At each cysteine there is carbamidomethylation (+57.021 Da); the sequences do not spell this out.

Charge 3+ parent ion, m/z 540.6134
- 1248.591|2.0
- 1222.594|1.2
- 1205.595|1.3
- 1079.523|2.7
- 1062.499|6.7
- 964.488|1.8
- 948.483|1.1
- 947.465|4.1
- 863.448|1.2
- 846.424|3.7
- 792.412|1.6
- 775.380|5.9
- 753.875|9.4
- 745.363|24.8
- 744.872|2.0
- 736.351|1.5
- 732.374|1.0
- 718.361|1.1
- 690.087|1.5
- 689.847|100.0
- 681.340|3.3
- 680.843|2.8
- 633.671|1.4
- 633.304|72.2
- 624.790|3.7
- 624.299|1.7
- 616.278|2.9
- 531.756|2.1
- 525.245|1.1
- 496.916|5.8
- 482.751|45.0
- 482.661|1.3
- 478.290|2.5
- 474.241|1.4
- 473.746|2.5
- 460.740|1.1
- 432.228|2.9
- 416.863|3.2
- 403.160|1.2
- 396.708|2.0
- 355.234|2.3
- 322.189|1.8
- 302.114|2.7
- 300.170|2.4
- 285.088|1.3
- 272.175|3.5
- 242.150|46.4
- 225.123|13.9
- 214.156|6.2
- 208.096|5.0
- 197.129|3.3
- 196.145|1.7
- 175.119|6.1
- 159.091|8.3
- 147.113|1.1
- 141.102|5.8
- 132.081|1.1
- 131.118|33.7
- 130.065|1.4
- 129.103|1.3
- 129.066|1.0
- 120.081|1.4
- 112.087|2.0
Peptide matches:
1. LQIWDTAGQERFR: 0.45
2. LQLWDTAGQERFR: 0.45
3. IQLWDTAGQERFR: 0.10
The I/L forms fit the peaks equally well.
Fragment matches, taking the likeliest candidate:
112.087	immonium R-NH3
120.081	immonium F
129.066	int. AG
159.091	immonium W
175.119	y1
214.156	a2
225.123	b2-NH3
242.150	b2
272.175	int. IW-CO
300.170	int. IW
302.114	int. WD
322.189	y2
355.234	b3
396.708	y6++
403.160	int. WDT
432.228	y7++
473.746	y8-H2O++
474.241	y8-NH3++
478.290	y3
482.751	y8++
531.756	y9-NH3++
624.299	y10-H2O++
624.790	y10-NH3++
633.304	y10++
680.843	y11-H2O++
681.340	y11-H2O++ isotope
689.847	y11++
718.361	y5-NH3
744.872	y12-H2O++
745.363	y12-NH3++
753.875	y12++
775.380	y6-NH3
792.412	y6
846.424	y7-NH3
863.448	y7
947.465	y8-NH3
964.488	y8
1062.499	y9-NH3
1079.523	y9

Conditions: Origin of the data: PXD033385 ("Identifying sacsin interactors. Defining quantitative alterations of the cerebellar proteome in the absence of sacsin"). Organisms in this study: Homo sapiens and Mus musculus. Mouse cerebellum lysed in 8 M urea, in-solution trypsin digestion, label-free nLC-ESI-MS/MS on Orbitrap Exploris 480; sacsin immunoprecipitation eluates from differentiated SH-SY5Y cells analysed on Q Exactive HF. Sample conditions: strain: C57BL/6; material: cerebellum; genotype: wild type; extract: whole tissue lysate (8 M urea); method: Orbitrap Exploris 480. Proteolysis: trypsin. Peptides were fragmented with HCD.